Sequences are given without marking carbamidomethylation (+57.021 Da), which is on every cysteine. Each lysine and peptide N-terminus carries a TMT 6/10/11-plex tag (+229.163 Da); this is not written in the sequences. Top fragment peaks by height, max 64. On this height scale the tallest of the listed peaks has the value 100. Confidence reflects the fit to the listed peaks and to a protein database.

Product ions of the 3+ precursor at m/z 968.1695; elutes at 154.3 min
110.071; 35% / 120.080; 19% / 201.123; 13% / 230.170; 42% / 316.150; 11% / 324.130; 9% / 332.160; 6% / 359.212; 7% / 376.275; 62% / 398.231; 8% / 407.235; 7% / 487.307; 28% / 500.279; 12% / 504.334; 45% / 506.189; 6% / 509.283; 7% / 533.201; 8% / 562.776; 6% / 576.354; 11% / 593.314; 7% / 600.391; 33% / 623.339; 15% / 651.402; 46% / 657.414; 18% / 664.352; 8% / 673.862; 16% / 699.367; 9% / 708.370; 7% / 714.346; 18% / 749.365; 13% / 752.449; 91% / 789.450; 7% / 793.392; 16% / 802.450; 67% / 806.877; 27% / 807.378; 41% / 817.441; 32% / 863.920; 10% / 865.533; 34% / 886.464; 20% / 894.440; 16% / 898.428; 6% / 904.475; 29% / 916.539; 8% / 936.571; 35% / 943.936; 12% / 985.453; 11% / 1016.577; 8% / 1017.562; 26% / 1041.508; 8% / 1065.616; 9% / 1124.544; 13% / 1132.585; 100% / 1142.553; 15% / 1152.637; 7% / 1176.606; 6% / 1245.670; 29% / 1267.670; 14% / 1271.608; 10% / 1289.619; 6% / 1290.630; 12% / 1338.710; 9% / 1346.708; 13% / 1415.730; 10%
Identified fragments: 1132.585 b9; 752.449 y4; 376.275 y1; 651.402 y3; 504.334 y2; 230.170 tag ion; 936.571 y6; 865.533 y5; 600.391 b4; 817.441 b6; 904.475 b7; 1245.670 b10; 487.307 b3; 1017.562 b8; 886.464 b7-H2O; 120.080 immonium F; 657.414 b5; 1267.670 y9; 1346.708 b11; 201.123 internal SL; 316.150 internal SID; 1415.730 b12-H2O; 1065.616 y7; 1338.710 y10; 1152.637 y8; 789.450 a6
Peptide call: GSLLGCSIDITSMADSEAITFQK
How sure: near certain
Formula: C119[13C]8H210N28[15N]2O42S2
Calculated monoisotopic mass: 2901.4869 Da
Intensity explained: 61%
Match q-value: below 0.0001
Order taken from the database: G1-L3, S12-M13
Probable co-eluting peptide: EFSAETFTFHADLCTLPEAEK/3 at m/z 967.82, with 576.354 y3; 593.314 b3; 664.352 b4; 793.392 b5; 802.450 y5; 894.440 b6; 1016.577 y7; 1041.508 b7; 1142.553 b8; 1176.606 y8; 1289.619 b9

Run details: The sample comes from Felis catus. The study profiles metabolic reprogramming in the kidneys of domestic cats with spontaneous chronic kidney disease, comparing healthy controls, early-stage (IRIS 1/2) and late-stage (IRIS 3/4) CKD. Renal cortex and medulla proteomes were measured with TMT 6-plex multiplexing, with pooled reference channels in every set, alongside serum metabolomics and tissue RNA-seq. enzyme=trypsin. What were the spectra measured on? Orbitrap Fusion Lumos.